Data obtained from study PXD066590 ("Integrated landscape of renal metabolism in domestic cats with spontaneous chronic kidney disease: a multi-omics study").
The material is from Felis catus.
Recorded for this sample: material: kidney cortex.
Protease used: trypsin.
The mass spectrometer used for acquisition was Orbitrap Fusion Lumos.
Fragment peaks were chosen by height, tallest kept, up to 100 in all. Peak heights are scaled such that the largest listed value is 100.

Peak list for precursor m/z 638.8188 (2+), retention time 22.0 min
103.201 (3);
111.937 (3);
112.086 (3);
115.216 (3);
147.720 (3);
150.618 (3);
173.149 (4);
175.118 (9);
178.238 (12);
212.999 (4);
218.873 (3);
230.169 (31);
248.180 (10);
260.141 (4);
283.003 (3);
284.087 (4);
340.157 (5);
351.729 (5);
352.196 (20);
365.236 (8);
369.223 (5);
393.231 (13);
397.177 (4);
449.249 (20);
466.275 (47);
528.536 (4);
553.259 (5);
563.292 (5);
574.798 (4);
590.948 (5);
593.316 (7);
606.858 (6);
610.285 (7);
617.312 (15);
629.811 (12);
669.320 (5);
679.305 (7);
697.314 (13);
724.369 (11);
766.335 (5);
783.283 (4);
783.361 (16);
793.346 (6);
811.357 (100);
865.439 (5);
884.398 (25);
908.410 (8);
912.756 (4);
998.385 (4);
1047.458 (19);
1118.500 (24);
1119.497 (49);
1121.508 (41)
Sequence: [+229.1629]-YC[+57.0215]GSNPPPR (firm, 99%)
Modifications: a TMT 6/10/11-plex tag on the N-terminus and carbamidomethylation on C2
Chemical formula: C52[13C]4H86N15[15N]O16S
Theoretical neutral mass: 1275.6233 Da
Matched intensity: 58%
Bonds covered: 7 of 8
Taxon: Felis catus
Measured neutral mass: 1275.623 Da
Residues whose order the peaks leave open: none
Fragment matches:
- 175.12: y1
- 369.22: y3
- 466.28: y4
- 724.37: y7
- 884.40: y8
- 393.23: b1
- 553.26: b2
- 610.29: b3
- 697.31: b4
- 811.36: b5
- 908.41: b6
- 352.20: y3-NH3
- 449.25: y4-NH3
- 563.29: y5-NH3
- 679.31: b4-H2O
- 793.35: b5-H2O
- 365.24: a1
- 669.32: a4
- 783.36: a5
- 629.81: precursor-H2O++
- 112.09: Imm-R-NH3
- 230.17: whole tag